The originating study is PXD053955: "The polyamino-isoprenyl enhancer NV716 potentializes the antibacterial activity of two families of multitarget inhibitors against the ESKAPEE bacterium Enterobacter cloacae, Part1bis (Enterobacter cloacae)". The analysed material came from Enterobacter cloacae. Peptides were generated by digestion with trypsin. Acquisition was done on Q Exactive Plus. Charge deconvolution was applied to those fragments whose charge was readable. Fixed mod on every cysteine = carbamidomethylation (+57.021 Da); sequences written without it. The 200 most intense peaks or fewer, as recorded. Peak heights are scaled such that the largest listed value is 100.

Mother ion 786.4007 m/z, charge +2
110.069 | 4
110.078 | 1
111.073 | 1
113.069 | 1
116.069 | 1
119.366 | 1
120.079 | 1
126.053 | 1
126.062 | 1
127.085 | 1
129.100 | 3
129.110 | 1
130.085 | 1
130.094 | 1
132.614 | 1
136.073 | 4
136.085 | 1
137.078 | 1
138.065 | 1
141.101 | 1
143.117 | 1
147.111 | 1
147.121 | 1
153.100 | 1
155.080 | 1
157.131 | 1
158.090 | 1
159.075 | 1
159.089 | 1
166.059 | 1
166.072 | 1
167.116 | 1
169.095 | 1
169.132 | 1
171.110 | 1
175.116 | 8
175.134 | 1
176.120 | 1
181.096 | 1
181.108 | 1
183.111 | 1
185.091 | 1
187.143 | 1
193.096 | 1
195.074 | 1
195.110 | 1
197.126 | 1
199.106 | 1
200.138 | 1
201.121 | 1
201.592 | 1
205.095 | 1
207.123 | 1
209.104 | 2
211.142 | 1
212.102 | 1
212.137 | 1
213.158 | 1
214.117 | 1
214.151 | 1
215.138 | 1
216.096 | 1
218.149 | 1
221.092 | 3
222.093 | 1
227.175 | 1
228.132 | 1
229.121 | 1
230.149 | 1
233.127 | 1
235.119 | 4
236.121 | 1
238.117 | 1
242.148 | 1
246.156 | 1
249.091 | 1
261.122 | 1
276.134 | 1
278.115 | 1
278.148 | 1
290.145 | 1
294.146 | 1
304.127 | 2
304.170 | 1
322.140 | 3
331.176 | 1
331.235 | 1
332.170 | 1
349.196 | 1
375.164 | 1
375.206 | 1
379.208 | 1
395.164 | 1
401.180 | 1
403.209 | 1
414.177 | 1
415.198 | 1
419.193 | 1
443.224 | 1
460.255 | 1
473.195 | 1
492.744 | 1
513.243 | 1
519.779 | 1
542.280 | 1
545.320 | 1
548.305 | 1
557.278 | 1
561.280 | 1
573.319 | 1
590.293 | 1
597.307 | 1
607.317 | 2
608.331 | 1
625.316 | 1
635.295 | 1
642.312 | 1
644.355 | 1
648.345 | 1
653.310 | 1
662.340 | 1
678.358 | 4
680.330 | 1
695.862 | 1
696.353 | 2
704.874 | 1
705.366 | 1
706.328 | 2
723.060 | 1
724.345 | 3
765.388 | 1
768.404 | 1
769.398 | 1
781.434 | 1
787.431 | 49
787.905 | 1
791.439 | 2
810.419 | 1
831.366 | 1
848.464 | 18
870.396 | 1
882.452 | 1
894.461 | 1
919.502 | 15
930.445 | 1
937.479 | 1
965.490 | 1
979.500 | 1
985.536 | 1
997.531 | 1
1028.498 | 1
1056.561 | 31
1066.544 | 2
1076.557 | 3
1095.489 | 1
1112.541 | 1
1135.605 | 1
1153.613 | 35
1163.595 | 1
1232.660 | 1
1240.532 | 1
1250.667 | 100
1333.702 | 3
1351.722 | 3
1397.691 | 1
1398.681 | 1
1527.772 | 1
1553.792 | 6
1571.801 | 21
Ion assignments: 110.069: immonium H | 111.073: immonium H isotope | 120.079: immonium F | 136.073: immonium Y | 137.078: immonium Y isotope | 158.090: y(1)-NH3+ | 159.075: internal GT | 175.116: y(1)+ | 176.120: y(1)+ isotope | 181.096: internal TP-H2O | 181.108: internal HA-CO | 193.096: a(2)+ | 199.106: internal TP | 207.123: internal PH-CO | 209.104: internal HA | 221.092: b(2)+ | 229.121: internal LD | 235.119: internal PH | 236.121: internal PH isotope | 276.134: internal AFG | 290.145: y(2)+ | 294.146: a(3)+ | 304.127: b(3)-H2O+ | 322.140: b(3)+ | 332.170: internal PPH | 379.208: internal HAGL | 401.180: b(4)-H2O+ | 403.209: internal PPHA | 419.193: b(4)+ | 443.224: y(4)-NH3+ | 460.255: y(4)+ | 519.779: y(10)-H2O++ | 573.319: internal PPHAGL | 590.293: y(5)-NH3+ | 607.317: y(5)+ | 635.295: b(6)-H2O+ | 653.310: b(6)+ | 678.358: y(6)+ | 695.862: y(14)-H2O++ | 696.353: y(14)-NH3++ | 704.874: y(14)++ | 706.328: b(7)-H2O+ | 724.345: b(7)+ | 791.439: y(7)+ | 848.464: y(8)+ | 919.502: y(9)+ | 965.490: b(10)+ | 1056.561: y(10)+ | 1135.605: y(11)-H2O+ | 1153.613: y(11)+ | 1232.660: y(12)-H2O+ | 1250.667: y(12)+ | 1333.702: y(13)-H2O+ | 1351.722: y(13)+ | 1397.691: b(14)+ | 1571.801: p+
Assignment: YGTPPHAGLAFGLDR (near certain)
Chemical formula: C72H106N20O20; Calculated mass: 1570.7892 Da; Precursor mass error: -1.5 ppm; Matched intensity: 73%; Precursor neutral mass: 1570.787 Da